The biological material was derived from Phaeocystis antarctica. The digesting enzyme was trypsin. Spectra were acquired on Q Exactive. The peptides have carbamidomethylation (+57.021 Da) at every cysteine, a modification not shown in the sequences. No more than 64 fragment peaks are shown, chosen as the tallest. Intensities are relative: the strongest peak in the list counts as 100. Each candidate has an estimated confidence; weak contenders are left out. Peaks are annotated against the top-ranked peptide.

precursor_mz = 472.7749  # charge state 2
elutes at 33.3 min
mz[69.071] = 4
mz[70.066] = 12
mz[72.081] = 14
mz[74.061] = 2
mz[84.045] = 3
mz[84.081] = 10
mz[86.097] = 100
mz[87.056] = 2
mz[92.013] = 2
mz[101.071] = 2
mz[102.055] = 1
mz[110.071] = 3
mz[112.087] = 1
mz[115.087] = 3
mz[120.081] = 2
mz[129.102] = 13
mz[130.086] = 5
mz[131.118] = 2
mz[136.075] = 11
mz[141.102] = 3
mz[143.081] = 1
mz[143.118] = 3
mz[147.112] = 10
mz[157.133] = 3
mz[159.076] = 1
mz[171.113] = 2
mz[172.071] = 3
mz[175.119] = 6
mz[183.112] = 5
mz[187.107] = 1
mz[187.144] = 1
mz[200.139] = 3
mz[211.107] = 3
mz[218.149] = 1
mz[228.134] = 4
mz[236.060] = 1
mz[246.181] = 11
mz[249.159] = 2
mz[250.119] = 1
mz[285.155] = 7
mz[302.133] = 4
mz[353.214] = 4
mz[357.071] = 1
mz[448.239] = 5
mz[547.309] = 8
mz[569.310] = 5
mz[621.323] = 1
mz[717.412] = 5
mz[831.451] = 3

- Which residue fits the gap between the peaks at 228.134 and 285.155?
  That is a gap of 57.021, so it matches glycine (G) (residue mass 57.021).

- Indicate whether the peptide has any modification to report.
  Negative.

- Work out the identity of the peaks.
  Imm-V at 72.081, Imm-K-NH3 at 84.081, Imm-L/I at 86.097, Imm-N at 87.056, y1-H2O at 129.102, y1-NH3 at 130.086, int(GI-CO) at 143.118, y1 at 147.112, int(GI) at 171.113, int(NG) at 172.071, int(VS) at 187.107, a2 at 200.139, b2-NH3 at 211.107, b2 at 228.134, y2 at 246.181, b3 at 285.155, int(VSD) at 302.133, y4 at 448.239, y5 at 547.309, y7 at 717.412, y8 at 831.451

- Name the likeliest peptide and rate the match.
  INGIVSDVK
How sure: very high, 99%

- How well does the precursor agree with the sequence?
  The m/z calculates to 472.7742, so the error is +1.5 ppm.